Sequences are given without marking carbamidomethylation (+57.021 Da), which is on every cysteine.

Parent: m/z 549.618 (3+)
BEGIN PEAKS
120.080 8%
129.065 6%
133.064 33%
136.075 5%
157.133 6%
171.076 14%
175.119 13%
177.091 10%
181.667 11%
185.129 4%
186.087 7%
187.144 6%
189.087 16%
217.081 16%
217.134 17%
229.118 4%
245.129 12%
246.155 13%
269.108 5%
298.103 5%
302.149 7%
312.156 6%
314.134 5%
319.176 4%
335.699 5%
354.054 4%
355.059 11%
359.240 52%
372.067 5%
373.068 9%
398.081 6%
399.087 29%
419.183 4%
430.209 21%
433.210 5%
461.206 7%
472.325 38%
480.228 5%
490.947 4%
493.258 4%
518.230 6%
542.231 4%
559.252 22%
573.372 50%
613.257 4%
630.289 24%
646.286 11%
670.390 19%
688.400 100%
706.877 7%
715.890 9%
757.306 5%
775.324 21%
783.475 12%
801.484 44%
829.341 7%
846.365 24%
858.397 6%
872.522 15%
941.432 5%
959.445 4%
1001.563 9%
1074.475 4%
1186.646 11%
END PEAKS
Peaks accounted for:
120.080  immonium F
157.133  internal-AL-CO
175.119  y1+
185.129  internal-AL
186.087  internal-GQ
189.087  a2+
217.081  b2+
217.134  internal-PF-CO
229.118  internal-LD
245.129  internal-PF
246.155  y2+
302.149  internal-PFG
314.134  b3+
335.699  y6-H2O++
359.240  y3+
430.209  internal-PFGQ
433.210  a4+
461.206  b4+
472.325  y4+
518.230  b5+
559.252  internal-PFGQE
573.372  y5+
630.289  internal-PFGQEA
646.286  b6+
670.390  y6-H2O+
688.400  y6+
706.877  y13-H2O++
715.890  y13++
757.306  b7-H2O+
775.324  b7+
783.475  y7-H2O+
801.484  y7+
829.341  b8-NH3+
846.365  b8+
872.522  y8+
941.432  b9-H2O+
959.445  b9+
1001.563  y9+
1074.475  b10+
1186.646  y11+
Putative peptide: TDPFGQEALDTLLAR
P(correct): 99%
Other possibilities: none found
Calculated monoisotopic mass: 1645.8312 Da; Backbone bonds with an ion: 13 of 14; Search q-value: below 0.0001; Protein match: ESX-1 secretion system protein EccA1 (eccA1, P9WPH9); Protein positions: 410-424; Neutral mass: 1645.832 Da; Order not shown by the fragments: T1-D2

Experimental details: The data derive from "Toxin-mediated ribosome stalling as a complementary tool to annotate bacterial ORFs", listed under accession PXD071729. Species: Mycobacterium tuberculosis H37Rv. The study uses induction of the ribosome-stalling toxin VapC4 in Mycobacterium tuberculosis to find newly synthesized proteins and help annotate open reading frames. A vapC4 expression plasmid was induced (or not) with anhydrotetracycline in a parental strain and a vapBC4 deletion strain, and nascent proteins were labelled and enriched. The peptides result from digestion with trypsin. The instrument used was Orbitrap Eclipse.